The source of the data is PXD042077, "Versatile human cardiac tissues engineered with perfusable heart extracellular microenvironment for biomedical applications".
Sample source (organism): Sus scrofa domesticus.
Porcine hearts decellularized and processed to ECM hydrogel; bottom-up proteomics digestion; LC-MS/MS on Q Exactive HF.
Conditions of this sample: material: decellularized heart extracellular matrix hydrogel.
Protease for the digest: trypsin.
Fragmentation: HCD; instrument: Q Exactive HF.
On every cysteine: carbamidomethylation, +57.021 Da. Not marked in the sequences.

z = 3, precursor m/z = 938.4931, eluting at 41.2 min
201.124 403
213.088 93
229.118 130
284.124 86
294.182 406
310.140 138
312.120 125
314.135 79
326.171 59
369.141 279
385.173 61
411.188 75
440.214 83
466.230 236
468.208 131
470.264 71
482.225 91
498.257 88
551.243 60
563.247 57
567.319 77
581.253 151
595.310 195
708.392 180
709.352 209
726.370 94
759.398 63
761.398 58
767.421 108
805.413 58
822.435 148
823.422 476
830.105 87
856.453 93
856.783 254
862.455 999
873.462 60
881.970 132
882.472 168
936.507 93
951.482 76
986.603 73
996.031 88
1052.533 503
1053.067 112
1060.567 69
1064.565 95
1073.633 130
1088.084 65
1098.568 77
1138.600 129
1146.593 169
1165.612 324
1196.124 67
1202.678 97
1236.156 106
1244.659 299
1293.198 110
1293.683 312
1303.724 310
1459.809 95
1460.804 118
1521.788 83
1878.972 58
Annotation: 294.182 is y2, 466.230 is y4, 581.253 is y5, 709.352 is y6, 822.435 is y7, 951.482 is y8, 1052.533 is y9, 1165.612 is y10, 1293.683 is y11, 1521.788 is y13, 761.398 is y13^2, 881.970 is y15^2, 996.031 is y17^2, 1088.084 is y19^2, 1138.600 is y20^2, 1196.124 is y21^2, 1244.659 is y22^2, 830.105 is y22^3, 1293.198 is y23^2, 862.455 is y23^3, 229.118 is b2, 326.171 is b3, 823.422 is b8, 936.507 is b9, 1053.067 is b19^2, 563.247 is y5-H2O, 873.462 is y15-NH3^2, 1236.156 is y22-NH3^2, 805.413 is b8-H2O, 1146.593 is b11-H2O, 201.124 is a2, 213.088 is int(PD), 310.140 is int(PPD), 314.135 is int(PDT), 385.173 is int(PDTA), 411.188 is int(PPDT), 470.264 is int(LDLQ), 482.225 is int(PPDTA), 498.257 is int(PDTAL), 595.310 is int(PPDTAL), 882.472 is y15^2 isotope
First choice: DLPPDTALLDLQNNKITEIKDGDFK
Probability: 99%
Not ruled out: none close
Mods: none; Elemental formula: C124H201N31O43; Share of listed intensity explained: 72%; Bond coverage: 18 of 24; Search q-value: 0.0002; Measured neutral mass: 2812.457 Da; Stretches of unproven order: D1-L2, A7-L8, L11-Q12, G22-D23, F24-K25